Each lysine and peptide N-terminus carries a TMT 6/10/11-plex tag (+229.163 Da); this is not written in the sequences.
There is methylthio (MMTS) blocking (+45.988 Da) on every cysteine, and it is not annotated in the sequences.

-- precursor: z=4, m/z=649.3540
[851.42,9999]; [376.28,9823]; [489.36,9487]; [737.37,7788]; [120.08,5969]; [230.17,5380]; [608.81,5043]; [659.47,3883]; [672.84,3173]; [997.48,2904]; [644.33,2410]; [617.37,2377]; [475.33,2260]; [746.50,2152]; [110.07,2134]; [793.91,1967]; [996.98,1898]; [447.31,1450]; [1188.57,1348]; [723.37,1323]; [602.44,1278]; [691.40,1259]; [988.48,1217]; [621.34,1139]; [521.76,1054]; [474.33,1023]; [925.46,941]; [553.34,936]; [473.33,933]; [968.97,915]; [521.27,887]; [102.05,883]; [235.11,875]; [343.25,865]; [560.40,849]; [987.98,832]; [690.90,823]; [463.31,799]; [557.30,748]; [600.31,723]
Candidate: S[Dehydrated]GDGKSEDAGELDFSGLLK, probability 35% / SGDGKS[Dehydrated]EDAGELDFSGLLK, probability 35% / SGDGKSED[Dehydrated]AGELDFSGLLK, probability 5% / SGD[Dehydrated]GKSEDAGELDFSGLLK, probability 5%
Neutral mass: 2593.387 Da
Peak identities (best match): imm E (102.05), imm F (120.08), tag ion (230.17), internal FS (235.11), y1 (376.28), y2 (489.36), y3 (602.44), b8++ (608.81), b9++ (644.33), y4 (659.47), b10++ (672.84), b11++ (737.37), y5 (746.50), b12++ (793.91), b13++ (851.42), b16-H2O++ (987.98), b16-H2O++ isotope (988.48), b16++ (996.98), b16++ isotope (997.48)

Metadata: The material is from Mus musculus. Recorded for this sample: strain: C57BL/6J; material: quadriceps muscle; extract: TiO2 phosphopeptide enrichment (acetyl-lysine flow-through); sex: male; mixed groups: young, aged, aged + Corylin, pooled reference. The digest was prepared with trypsin. The experiment used Orbitrap Fusion Lumos as its mass spectrometer.